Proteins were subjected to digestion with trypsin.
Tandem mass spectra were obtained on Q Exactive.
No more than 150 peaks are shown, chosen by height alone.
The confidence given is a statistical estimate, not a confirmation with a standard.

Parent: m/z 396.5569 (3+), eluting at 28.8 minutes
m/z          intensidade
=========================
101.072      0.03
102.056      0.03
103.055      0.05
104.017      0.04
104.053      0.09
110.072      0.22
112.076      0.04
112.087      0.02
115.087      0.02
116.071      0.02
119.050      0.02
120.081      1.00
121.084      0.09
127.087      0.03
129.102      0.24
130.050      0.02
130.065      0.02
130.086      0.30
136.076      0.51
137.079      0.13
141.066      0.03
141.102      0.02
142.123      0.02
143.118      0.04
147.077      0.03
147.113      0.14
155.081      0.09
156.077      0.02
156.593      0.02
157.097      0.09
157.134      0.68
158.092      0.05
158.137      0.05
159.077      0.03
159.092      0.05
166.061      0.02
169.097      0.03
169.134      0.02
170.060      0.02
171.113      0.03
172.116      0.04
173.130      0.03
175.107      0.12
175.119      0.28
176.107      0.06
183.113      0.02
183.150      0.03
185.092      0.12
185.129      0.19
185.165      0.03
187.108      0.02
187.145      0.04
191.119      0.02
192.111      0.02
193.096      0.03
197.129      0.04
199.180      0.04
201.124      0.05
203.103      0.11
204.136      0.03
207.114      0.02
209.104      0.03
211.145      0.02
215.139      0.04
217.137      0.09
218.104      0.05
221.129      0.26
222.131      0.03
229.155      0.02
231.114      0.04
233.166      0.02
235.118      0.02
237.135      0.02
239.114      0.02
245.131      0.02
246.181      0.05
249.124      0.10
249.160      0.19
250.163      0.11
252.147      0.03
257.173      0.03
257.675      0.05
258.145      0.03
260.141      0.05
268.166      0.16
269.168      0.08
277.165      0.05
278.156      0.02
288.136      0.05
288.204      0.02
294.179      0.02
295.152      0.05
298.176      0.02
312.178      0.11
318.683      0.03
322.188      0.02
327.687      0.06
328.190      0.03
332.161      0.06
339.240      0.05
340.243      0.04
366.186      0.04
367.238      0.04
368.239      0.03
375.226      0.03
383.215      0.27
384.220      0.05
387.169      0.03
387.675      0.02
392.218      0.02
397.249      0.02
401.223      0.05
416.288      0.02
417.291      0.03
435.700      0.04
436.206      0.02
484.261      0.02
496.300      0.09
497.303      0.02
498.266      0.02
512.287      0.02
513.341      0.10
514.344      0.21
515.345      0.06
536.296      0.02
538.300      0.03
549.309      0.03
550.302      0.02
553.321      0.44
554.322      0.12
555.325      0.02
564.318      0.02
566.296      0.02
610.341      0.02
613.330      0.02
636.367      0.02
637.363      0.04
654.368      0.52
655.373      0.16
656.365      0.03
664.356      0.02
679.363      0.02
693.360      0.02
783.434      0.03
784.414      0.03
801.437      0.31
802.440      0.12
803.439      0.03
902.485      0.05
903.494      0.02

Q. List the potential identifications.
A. ALTTFTGLAHR
Confidence: high
Other contenders: none found

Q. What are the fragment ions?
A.
110.07,H immonium
112.09,R-17 immonium
120.08,F immonium
121.08,F immonium isotope
141.07,int. TG-18
143.12,int. GL-28
156.59,y2^2
157.13,a2
158.09,y1-17
158.14,a2 isotope
159.08,int. TG
171.11,int. GL
175.11,int. TT-28
175.12,y1
185.09,int. TT-18
185.13,b2
187.15,int. LT-28
192.11,y3^2
197.13,int. LT-18
203.10,int. TT
209.10,int. AH
215.14,int. LT
221.13,int. TF-28
222.13,int. TF-28 isotope
231.11,int. TF-18
249.12,int. TF
268.17,b3-18
277.17,y5^2
295.15,y2-17
312.18,y2
318.68,y6-18^2
322.19,int. LAH
327.69,y6^2
328.19,y6^2 isotope
366.19,y3-17
383.22,y3
384.22,y3 isotope
392.22,y7-18^2
401.22,y7^2
496.30,y4
497.30,y4 isotope
498.27,b10-18^2
536.30,y5-17
550.30,y10-17^2
553.32,y5
554.32,y5 isotope
555.33,y5 2nd isotope
654.37,y6
655.37,y6 isotope
783.43,y7-18
784.41,y7-17
801.44,y7
802.44,y7 isotope
803.44,y7 2nd isotope
902.49,y8
903.49,y8 isotope